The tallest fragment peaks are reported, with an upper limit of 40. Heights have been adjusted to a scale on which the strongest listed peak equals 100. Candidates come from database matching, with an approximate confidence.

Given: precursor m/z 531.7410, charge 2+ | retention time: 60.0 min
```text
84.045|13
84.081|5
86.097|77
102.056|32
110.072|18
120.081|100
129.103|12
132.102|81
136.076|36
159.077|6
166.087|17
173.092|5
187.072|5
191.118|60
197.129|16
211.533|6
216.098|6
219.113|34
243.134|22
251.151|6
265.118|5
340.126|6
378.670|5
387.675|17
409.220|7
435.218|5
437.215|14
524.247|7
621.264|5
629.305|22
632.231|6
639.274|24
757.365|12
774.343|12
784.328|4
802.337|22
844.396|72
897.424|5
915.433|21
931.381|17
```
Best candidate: GEIHSDYEI
Est. probability: 99%
Formula: C46H67N11O18; Calculated mass: 1061.4666 Da; Protein match: Zinc finger protein Rlf (RLF, Q13129); Taxon: Homo sapiens; Measured neutral mass: 1061.467 Da
Peak labels:
```text
84.045|13 <immonium E-H2O>
84.081|5 <?>
86.097|77 <immonium L/I>
102.056|32 <immonium E>
110.072|18 <immonium H>
120.081|100 <?>
129.103|12 <?>
132.102|81 <y1>
136.076|36 <immonium Y>
159.077|6 <a2>
166.087|17 <?>
173.092|5 <?>
187.072|5 <b2>
191.118|60 <?>
197.129|16 <?>
211.533|6 <?>
216.098|6 <?>
219.113|34 <b4(2+)>
243.134|22 <y2-H2O>
251.151|6 <int. IH>
265.118|5 <?>
340.126|6 <int. HSD>
378.670|5 <?>
387.675|17 <?>
409.220|7 <a4>
435.218|5 <?>
437.215|14 <b4>
524.247|7 <b5>
621.264|5 <b6-H2O>
629.305|22 <?>
632.231|6 <?>
639.274|24 <b6>
757.365|12 <?>
774.343|12 <a7>
784.328|4 <b7-H2O>
802.337|22 <b7>
844.396|72 <?>
897.424|5 <?>
915.433|21 <?>
931.381|17 <b8>
```
Looks chimeric with: FASQSRGYF (2+), giving y1 166.087, y5 629.305, y6 757.365, y7 844.396, b8 897.424, y8 915.433

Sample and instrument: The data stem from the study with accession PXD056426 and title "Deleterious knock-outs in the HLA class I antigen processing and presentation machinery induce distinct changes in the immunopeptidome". Taxonomy: Homo sapiens. Proteolytic digestion was not part of the sample preparation. Instrument: Q Exactive HF, HCD.